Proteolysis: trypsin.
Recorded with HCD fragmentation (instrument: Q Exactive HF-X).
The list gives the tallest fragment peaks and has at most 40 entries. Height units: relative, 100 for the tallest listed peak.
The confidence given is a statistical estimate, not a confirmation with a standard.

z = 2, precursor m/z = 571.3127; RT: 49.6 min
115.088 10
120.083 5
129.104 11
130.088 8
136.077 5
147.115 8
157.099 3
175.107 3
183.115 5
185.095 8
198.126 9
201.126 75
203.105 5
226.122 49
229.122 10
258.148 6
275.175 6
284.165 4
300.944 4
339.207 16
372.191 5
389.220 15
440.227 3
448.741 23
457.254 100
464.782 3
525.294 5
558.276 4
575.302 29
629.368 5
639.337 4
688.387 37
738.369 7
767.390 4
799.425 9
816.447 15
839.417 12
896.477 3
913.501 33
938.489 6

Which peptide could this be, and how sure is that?
DLPQIWNQK
Estimated probability: 99%

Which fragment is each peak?
y1 at 147.12 | y2 at 275.18 | y3 at 389.22 | y4 at 575.30 | y5 at 688.39 | y6 at 816.45 | y7 at 913.50 | y7(2+) at 457.25 | b2 at 229.12 | y1-H2O at 129.10 | y1-NH3 at 130.09 | y2-NH3 at 258.15 | y3-NH3 at 372.19 | y4-NH3 at 558.28 | y6-NH3 at 799.43 | y7-NH3 at 896.48 | y7-NH3(2+) at 448.74 | a2 at 201.13 | internal-PQ-CO at 198.13 | internal-PQ at 226.12 | internal-LPQ at 339.21 | internal-PQIWN at 639.34 | internal-PQIWNQ at 767.39